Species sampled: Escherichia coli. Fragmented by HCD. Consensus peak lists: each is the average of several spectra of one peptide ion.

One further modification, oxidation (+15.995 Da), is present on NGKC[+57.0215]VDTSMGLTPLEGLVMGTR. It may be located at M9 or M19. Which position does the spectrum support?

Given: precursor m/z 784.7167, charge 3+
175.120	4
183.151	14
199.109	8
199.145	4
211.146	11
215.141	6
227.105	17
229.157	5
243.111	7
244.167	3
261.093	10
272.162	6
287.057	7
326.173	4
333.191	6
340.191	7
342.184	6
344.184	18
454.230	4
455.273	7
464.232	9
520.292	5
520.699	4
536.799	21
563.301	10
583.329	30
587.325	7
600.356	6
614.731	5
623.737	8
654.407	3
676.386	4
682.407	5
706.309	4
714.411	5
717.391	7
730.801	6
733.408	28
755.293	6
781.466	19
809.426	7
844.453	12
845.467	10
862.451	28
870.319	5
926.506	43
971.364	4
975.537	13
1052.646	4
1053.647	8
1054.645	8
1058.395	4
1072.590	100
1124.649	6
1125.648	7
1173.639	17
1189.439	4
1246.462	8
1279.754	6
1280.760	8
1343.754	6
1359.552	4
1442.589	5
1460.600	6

The assignment to M9 agrees with y7+ at 733.408, y8+ at 862.451 and y10+ at 1072.590, while the assignment to M19 does not. The modification is on M9: NGKC[+57.0215]VDTSM[+15.9949]GLTPLEGLVMGTR.

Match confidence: 0.99
Fragment ions:
- 175.120: y1+ +R
- 333.191: y3+ +GT
- 464.232: y4+ +M
- 563.301: y5+ +V
- 676.386: y6+ +L
- 733.408: y7+ +G
- 862.451: y8+ +E
- 975.537: y9+ +L
- 1072.590: y10+ +P
- 536.799: y10++
- 1173.639: y11+ +T
- 587.325: y11++
- 1343.754: y13+ +GL
- 183.151: int. PL-CO
- 199.109: int. TP
- 211.146: int. PL
- 215.141: int. LT
- 272.162: int. GLT
- 340.191: int. PLE